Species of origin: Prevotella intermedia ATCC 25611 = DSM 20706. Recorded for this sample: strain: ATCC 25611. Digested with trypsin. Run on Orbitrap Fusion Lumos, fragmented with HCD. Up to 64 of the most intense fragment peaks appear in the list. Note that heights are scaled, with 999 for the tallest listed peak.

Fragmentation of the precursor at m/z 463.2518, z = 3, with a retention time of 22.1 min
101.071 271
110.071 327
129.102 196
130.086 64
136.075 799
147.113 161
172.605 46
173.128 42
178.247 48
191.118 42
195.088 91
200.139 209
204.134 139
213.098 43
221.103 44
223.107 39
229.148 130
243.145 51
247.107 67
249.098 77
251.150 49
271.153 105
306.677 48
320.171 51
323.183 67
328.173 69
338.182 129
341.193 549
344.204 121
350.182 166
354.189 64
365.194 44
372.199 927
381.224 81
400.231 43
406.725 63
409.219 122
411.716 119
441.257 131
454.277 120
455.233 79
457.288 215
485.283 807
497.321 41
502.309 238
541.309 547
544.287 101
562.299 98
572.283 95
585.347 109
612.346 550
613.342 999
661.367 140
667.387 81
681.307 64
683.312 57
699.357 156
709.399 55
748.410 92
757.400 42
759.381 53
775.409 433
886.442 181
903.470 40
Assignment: RNTLQYASLHGK - 99%
Modifications: none
Theoretical neutral mass: 1386.7368 Da
Neutral mass: 1386.734 Da
Stretches of unproven order: R1-N2
Peaks accounted for:
y(1) 147.11
y(2) 204.13
y(3) 341.19
y(4) 454.28
y(5) 541.31
y(6) 612.35
y(6)^2 306.68
y(7) 775.41
y(8) 903.47
b(2) 271.15
b(3) 372.20
b(4) 485.28
b(4)^2 243.15
b(5) 613.34
y(1)-H2O 129.10
y(1)-NH3 130.09
y(3)-H2O 323.18
y(7)-H2O 757.40
y(8)-NH3 886.44
b(3)-H2O 354.19
b(6)-NH3 759.38
a(3) 344.20
a(4) 457.29
a(5) 585.35
int HG 195.09
int LH 251.15
int SLH-H2O 320.17
int SLH 338.18
int ASLH 409.22
Q immonium 101.07
H immonium 110.07
Y immonium 136.08